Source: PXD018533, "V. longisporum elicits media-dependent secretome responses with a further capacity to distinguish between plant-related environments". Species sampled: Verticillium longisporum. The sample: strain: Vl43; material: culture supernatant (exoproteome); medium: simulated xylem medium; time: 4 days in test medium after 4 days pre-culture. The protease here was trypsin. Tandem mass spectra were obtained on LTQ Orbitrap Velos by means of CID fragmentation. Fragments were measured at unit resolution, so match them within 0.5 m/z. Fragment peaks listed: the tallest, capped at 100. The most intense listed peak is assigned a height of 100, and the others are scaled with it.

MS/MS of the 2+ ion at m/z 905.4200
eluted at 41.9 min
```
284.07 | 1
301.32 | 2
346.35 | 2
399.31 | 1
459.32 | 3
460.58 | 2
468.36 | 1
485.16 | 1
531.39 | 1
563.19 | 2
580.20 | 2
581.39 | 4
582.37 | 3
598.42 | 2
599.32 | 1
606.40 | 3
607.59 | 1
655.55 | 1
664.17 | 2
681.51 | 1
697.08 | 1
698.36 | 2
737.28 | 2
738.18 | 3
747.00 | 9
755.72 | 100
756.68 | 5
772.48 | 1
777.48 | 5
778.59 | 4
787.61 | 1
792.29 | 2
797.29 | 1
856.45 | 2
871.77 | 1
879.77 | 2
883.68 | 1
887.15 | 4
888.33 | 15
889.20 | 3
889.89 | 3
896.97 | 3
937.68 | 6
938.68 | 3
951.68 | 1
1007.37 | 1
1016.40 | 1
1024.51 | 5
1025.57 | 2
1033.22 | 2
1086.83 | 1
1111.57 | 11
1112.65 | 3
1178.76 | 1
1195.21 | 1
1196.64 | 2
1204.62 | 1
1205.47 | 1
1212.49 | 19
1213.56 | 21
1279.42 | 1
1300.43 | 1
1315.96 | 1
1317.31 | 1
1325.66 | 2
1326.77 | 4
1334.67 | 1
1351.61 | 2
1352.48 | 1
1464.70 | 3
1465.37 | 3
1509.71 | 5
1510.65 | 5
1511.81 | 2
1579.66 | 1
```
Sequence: WNPSITSSC[+57.0215]GNFLNGR - very strong, 99%
Mods: carbamidomethylation on C9
Precursor mass error: -0.5 ppm
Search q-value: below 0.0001
Observed mass: 1808.825 Da
Labelled peaks: 755.72 [y14++] | 1212.49 [y11] | 1111.57 [y10] | 777.48 [y7] | 1509.71 [y14] | 1510.65 [y14 iso1] | 1024.51 [y9] | 581.39 [b5-NH3] | 778.59 [y7 iso1] | 606.40 [y5] | 459.32 [y4] | 1112.65 [y10 iso1] | 1464.70 [b13] | 1325.66 [y12] | 1351.61 [b12] | 580.20 [b5-H2O] | 346.35 [y3] | 1025.57 [y9 iso1] | 607.59 [y5 iso1] | 1352.48 [b12 iso1]